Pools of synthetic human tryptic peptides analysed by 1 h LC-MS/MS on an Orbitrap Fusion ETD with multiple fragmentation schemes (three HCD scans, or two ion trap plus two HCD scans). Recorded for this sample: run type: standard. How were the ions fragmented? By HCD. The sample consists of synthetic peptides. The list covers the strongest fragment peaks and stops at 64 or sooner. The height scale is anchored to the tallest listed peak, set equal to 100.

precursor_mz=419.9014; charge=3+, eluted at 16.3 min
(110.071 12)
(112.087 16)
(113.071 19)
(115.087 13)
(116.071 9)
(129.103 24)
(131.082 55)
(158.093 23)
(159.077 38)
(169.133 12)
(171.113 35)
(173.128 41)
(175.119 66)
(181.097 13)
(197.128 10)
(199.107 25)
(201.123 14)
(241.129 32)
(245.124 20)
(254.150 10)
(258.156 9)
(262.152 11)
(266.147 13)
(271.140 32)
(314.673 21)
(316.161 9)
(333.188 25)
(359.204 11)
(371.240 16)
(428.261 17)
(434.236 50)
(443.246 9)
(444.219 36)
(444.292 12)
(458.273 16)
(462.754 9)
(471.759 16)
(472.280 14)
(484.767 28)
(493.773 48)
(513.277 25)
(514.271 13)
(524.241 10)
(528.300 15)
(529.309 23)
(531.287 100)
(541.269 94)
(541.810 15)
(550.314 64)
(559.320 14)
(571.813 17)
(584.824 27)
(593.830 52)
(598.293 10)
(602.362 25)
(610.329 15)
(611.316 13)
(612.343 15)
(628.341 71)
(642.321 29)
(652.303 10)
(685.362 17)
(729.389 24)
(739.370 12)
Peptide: ASLTRTPPTASR - 0.99
Mods: none; Calculated monoisotopic mass: 1256.6837 Da; Precursor error: -1.1 ppm; Matched intensity: 66%; Residues the ladder does not order: none
Identified fragments: y1 (175.119), y2 (262.152), y3 (333.188), y4 (434.236), y5 (531.287), y5^2+ (266.147), y6 (628.341), y6^2+ (314.673), y7 (729.389), y8^2+ (443.246), y9^2+ (493.773), y10^2+ (550.314), y11^2+ (593.830), b2 (159.077), b5 (529.309), y1-NH3 (158.093), y2-NH3 (245.124), y3-NH3 (316.161), y5-H2O (513.277), y6-H2O (610.329), y6-NH3 (611.316), y9-H2O^2+ (484.767), y11-H2O^2+ (584.824), b3-H2O (254.150), b6-H2O (612.343), a2 (131.082), int(TP-CO) (171.113), int(SL-CO) (173.128), int(TP-H2O) (181.097), int(TP) (199.107), int(SL) (201.123), int(TR) (258.156), int(TRT) (359.204), int(LTR) (371.240), int(SLTR) (458.273), immonium R-NH3 (112.087)